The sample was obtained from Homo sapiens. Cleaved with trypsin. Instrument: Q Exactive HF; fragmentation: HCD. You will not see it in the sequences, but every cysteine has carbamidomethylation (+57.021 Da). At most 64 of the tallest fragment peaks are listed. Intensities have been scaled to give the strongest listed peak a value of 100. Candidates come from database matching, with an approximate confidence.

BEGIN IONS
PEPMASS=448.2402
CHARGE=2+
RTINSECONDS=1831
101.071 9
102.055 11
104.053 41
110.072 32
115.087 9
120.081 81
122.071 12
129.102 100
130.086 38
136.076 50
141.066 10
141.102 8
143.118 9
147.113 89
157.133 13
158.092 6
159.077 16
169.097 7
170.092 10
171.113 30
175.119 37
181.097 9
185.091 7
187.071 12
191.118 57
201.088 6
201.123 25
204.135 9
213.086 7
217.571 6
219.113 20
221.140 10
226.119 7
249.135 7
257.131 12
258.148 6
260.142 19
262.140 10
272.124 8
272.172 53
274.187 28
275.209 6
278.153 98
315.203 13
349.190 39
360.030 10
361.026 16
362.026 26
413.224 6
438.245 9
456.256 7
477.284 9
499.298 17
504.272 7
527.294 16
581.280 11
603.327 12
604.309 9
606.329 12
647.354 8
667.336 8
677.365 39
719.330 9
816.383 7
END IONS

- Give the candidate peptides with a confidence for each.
  AFAEAMKK
Reliability: very high

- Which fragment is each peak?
  Imm-E 102.06, Imm-M 104.05, Imm-F 120.08, y1-H2O+ 129.10, y1-NH3+ 130.09, y1+ 147.11, a2+ 191.12, b2+ 219.11, int. AEA 272.12, y2+ 275.21, y4+ 477.28, y5+ 606.33, y6+ 677.37

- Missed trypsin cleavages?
  1 missed, following K7.

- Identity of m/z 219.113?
  The ion b2+ gives the peak at m/z 219.113; it corresponds to the first 2 residues (AF), charge 1+.